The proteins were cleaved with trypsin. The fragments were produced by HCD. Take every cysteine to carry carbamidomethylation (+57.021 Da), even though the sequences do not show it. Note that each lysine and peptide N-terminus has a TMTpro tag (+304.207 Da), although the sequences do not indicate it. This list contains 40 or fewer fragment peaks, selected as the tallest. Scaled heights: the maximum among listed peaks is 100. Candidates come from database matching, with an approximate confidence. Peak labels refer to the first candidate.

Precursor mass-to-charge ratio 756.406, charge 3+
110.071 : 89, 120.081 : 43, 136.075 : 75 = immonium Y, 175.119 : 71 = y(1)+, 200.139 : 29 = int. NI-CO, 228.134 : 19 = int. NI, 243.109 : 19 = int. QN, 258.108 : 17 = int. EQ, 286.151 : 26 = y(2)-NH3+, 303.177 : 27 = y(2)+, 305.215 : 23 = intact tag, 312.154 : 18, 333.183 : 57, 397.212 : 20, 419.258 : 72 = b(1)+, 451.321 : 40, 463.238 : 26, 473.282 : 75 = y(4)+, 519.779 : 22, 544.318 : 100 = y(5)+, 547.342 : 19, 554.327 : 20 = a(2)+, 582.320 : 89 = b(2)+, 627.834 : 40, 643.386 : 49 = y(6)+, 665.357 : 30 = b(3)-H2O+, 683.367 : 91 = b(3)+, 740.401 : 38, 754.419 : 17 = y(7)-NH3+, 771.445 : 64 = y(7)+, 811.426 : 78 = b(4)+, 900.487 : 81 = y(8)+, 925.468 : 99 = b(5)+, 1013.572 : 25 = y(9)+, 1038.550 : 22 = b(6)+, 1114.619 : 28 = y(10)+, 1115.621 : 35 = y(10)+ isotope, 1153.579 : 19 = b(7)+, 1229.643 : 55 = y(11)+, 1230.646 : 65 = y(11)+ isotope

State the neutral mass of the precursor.
Multiplying (m/z − 1.00728) by 3 gives a neutral mass of 2266.196 Da.

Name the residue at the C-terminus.
Residue: arginine (R).

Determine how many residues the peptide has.
Its length is 17 residues.

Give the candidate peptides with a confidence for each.
NYTQNIDTLEQVAGIQR
Match probability: 99%

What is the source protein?
NAD-dependent protein deacetylase sirtuin-1 (SIRT1, Q96EB6), residues 342 to 358.

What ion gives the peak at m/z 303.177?
m/z 303.177 is labelled y(2)+, which refers to the last 2 residues (QR), charge 1+.

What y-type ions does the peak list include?
y1, y2, y4, y5, y6, y7, y8, y9, y10 and y11.

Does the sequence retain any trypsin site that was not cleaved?
No missed cleavages.